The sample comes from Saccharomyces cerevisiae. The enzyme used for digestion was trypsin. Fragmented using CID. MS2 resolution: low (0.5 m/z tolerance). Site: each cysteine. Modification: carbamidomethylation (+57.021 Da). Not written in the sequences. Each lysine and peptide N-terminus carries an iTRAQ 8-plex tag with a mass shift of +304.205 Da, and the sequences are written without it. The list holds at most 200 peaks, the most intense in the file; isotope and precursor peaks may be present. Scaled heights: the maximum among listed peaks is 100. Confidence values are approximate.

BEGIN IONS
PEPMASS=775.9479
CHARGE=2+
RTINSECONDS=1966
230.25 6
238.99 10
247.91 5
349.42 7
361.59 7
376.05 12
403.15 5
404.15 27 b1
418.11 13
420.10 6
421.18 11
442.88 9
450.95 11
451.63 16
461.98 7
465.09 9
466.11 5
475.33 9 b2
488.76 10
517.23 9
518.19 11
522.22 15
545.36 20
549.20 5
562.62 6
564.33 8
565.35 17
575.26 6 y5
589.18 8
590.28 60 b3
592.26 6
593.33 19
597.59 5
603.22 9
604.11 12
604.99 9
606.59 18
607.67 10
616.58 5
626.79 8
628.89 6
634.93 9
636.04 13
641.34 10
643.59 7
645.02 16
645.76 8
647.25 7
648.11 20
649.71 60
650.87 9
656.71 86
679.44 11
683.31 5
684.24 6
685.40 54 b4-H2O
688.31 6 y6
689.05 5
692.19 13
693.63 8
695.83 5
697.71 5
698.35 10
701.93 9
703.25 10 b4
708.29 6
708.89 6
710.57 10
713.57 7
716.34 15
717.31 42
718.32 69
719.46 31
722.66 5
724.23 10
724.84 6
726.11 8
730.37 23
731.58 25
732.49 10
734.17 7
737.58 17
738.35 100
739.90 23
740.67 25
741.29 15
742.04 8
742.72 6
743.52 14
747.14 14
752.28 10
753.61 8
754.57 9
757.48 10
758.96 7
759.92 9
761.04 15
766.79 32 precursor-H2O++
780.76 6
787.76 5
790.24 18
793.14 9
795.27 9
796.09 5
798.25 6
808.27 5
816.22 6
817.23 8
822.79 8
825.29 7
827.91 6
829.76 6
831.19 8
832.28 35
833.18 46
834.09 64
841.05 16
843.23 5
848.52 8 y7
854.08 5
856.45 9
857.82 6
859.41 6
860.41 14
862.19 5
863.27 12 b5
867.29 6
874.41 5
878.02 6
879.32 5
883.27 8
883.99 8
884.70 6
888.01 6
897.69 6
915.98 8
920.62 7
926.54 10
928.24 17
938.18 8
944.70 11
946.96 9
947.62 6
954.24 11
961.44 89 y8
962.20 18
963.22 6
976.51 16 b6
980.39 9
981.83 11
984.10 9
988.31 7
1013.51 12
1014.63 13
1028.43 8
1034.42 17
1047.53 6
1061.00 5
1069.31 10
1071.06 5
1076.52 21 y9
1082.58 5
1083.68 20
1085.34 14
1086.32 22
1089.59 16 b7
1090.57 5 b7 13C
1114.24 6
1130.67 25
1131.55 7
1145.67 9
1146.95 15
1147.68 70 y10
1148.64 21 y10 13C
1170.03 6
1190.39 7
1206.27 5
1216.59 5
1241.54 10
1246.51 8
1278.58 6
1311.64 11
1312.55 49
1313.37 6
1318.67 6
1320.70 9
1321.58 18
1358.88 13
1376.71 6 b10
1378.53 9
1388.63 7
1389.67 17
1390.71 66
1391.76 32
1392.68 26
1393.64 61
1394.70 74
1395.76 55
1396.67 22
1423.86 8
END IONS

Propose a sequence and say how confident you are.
{"VADLCLITSVR": "99%"}

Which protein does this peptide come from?
Trehalose-phosphatase (TPS2, P31688), residues 436 to 446.

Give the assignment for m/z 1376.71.
The signal at m/z 1376.71 is annotated b10: the first 10 residues (VADLCLITSV), charge 1+.